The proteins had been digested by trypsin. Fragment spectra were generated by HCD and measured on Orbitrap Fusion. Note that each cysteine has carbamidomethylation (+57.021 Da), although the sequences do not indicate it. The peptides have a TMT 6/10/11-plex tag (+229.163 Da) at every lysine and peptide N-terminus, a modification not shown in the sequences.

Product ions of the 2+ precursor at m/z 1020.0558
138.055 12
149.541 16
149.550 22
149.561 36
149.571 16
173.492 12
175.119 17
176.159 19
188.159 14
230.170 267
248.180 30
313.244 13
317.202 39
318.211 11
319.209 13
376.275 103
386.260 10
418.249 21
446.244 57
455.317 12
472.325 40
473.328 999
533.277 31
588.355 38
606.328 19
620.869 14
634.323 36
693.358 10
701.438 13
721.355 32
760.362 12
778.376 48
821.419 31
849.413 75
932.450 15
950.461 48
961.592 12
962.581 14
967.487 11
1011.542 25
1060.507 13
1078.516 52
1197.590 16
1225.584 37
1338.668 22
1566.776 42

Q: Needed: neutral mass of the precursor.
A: Computed: 2038.097 Da. Method: (m/z − 1.00728) × 2.

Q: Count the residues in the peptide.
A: Length: 15 residues.

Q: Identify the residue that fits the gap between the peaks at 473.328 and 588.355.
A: Taking the difference yields 115.027, in agreement with aspartate (D), residue mass 115.027.

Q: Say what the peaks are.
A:
376.275,y(1) +K
473.328,y(2) +P
588.355,y(3) +D
701.438,y(4) +L
961.592,y(6) +FL
317.202,b(1) +S
446.244,b(2) +E
533.277,b(3) +S
634.323,b(4) +T
721.355,b(5) +S
778.376,b(6) +G
849.413,b(7) +A
950.461,b(8) +T
1078.516,b(9) +Q
1225.584,b(10) +F
1338.668,b(11) +L
1566.776,b(13) +LD
455.317,y(2)-H2O
760.362,b(6)-H2O
932.450,b(8)-H2O
1060.507,b(9)-H2O
418.249,a(2)
606.328,a(4)
693.358,a(5)
821.419,a(7)
1197.590,a(10)
1011.542,precursor-NH3^2
230.170,whole tag

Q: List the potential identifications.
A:
1. SESTSGATQFLLDPK	99%